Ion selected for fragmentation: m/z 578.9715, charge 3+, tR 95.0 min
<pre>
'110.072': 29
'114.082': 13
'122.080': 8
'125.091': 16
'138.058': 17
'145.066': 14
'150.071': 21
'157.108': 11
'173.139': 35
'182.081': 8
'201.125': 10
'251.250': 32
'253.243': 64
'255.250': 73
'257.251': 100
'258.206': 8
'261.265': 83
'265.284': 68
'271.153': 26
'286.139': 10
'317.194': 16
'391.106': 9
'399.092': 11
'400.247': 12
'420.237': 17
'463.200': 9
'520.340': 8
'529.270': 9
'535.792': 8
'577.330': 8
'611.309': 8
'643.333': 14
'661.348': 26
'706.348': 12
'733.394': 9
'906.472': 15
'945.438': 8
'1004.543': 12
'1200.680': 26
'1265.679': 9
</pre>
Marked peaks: y1 +Y at 182.081; y6 at 706.348; y8 +SL at 906.472; b1 +[TMTpro]-D at 420.237; b4 +PGS at 661.348; y10-NH3 2+ at 529.270; b4-H2O at 643.333
Interpretation: [TMTpro]-DPGSAPSLGDRVPY
Estimated confidence: 70%
Alternatives: none of these (prob. 30%)

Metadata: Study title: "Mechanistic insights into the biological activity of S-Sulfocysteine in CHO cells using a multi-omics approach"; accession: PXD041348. This one is from Cricetulus griseus. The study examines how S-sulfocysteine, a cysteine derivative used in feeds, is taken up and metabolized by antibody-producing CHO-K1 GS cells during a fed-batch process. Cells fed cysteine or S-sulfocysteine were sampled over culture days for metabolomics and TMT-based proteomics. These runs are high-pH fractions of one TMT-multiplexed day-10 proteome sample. The sample: run type: fraction series; strain: CHO-K1 GS; material: cells; extract: tryptic peptides, high pH reversed-phase fraction; fraction: fraction 2. Digested with trypsin. Instrument | timsTOF Pro.